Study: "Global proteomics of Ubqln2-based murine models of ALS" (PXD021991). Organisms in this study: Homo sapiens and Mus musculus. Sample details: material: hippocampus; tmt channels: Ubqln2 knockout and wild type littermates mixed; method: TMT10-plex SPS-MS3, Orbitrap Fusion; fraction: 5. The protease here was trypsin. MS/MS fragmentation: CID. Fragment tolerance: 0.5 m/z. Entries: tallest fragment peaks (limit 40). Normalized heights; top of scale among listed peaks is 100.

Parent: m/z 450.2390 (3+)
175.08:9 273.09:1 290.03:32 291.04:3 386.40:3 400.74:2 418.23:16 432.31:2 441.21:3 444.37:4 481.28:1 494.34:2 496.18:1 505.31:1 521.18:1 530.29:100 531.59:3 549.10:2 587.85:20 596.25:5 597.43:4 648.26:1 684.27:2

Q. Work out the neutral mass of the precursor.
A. The calculation (m/z − 1.00728) × 3 returns 1347.695 Da.

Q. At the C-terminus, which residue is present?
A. R = arginine.

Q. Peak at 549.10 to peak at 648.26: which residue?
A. Gap: 99.16 | Match: valine (V) | Residue mass: 99.07

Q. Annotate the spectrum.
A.
175.08,y1
290.03,y2
386.40,b1
530.29,b8++
549.10,y5
587.85,b9++
648.26,y6

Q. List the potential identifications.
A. [TMT6plex]-RESVVSGDDR
Reliability: 0.99

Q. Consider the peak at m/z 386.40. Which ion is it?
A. Ion b1 is the peak at m/z 386.40: the first residue (R), charge 1+.

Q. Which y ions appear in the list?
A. y1, y2, y5 and y6.

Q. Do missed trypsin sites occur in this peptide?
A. 1, namely after R1.